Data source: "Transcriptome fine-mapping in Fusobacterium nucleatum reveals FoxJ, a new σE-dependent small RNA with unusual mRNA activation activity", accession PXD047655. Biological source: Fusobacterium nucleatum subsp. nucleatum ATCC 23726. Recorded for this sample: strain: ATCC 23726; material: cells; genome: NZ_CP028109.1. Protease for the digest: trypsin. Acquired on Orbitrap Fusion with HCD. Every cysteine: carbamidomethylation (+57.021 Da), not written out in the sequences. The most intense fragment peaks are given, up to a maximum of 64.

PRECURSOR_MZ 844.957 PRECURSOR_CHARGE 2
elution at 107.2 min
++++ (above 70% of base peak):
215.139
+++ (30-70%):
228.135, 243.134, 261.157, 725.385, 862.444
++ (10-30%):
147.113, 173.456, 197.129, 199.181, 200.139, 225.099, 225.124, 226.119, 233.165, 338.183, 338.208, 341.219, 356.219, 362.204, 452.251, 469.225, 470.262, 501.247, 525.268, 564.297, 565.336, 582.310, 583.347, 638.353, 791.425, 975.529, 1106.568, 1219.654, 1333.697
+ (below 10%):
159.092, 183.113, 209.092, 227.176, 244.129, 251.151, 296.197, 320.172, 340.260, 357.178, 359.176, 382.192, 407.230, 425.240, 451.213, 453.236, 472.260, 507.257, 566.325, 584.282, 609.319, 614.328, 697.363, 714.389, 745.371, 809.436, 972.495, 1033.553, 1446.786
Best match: ELLNLMIHSIYTNK
Probability correct: 99%
Cleavages seen: 12 of 13; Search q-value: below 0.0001; Source protein: Chaperone protein HtpG (htpG, Q8RGH4); Protein positions: 14-27
Peaks accounted for:
y1	147.113
int(LL-28)	199.181
int(LN-28)	200.139
a2	215.139
int(HS)	225.099
b2-18	225.124
int(LL)	227.176
int(LN)	228.135
b2	243.134
y2-17	244.129
int(IH)	251.151
y2	261.157
int(IHS-18)	320.172
int(IHS)	338.183
b3-18	338.208
int(LLN)	341.219
b3	356.219
int(NLM)	359.176
y3	362.204
int(MIH)	382.192
b4-18	452.251
b4-17	453.236
int(MIHS)	469.225
b4	470.262
int(LNLM)	472.260
int(HSIY)	501.247
y4-18	507.257
y4	525.268
b5-18	565.336
b5-17	566.325
b5	583.347
y5	638.353
b6-17	697.363
b6	714.389
y6	725.385
y7	862.444
y8	975.529
b9-18	1033.553
y9	1106.568
y10	1219.654
y11	1333.697
y12	1446.786